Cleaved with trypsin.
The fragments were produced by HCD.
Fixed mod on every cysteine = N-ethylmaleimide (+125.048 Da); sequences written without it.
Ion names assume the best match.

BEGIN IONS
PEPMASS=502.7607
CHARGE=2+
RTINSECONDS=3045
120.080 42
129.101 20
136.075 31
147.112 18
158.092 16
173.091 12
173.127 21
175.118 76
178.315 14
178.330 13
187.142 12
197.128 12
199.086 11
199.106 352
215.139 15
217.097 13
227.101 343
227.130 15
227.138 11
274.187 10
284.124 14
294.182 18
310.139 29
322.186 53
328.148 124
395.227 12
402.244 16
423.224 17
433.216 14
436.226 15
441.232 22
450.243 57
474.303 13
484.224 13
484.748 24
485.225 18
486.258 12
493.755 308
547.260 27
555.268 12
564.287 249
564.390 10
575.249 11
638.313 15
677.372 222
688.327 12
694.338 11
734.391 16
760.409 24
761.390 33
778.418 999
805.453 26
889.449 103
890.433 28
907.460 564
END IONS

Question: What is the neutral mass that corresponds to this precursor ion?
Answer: 1003.507 Da, which is the difference m/z − 1.00728 multiplied by 2.

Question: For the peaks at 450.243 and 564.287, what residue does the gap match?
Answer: The gap equals 114.044 and corresponds to asparagine (N), which has a residue mass of 114.043.

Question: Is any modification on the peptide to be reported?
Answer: No modification to report.

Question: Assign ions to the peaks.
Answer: [(778.418, "y(6)"), (907.460, "y(7)"), (199.106, "a(2)"), (227.101, "b(2)"), (493.755, "prec-H2O^2"), (564.287, "y(4)"), (677.372, "y(5)"), (328.148, "b(3)"), (889.449, "y(7)-H2O"), (175.118, "y(1)"), (450.243, "y(3)"), (322.186, "y(2)"), (120.080, "imm(F)"), (761.390, "y(6)-NH3"), (310.139, "b(3)-H2O"), (890.433, "y(7)-NH3"), (547.260, "y(4)-NH3"), (760.409, "y(6)-H2O"), (441.232, "b(4)"), (423.224, "b(4)-H2O"), (158.092, "y(1)-NH3"), (215.139, "int. TL"), (433.216, "y(3)-NH3"), (197.128, "int. TL-H2O"), (555.268, "b(5)"), (187.142, "int. TL-CO")]

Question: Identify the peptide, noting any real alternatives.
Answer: PETLNQFR, 99%

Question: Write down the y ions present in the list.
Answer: y1, y2, y3, y4, y5, y6 and y7.

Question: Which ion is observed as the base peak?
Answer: It is y(6) at m/z 778.418: the last 6 residues (TLNQFR), charge 1+.

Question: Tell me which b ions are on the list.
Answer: b2, b3, b4 and b5.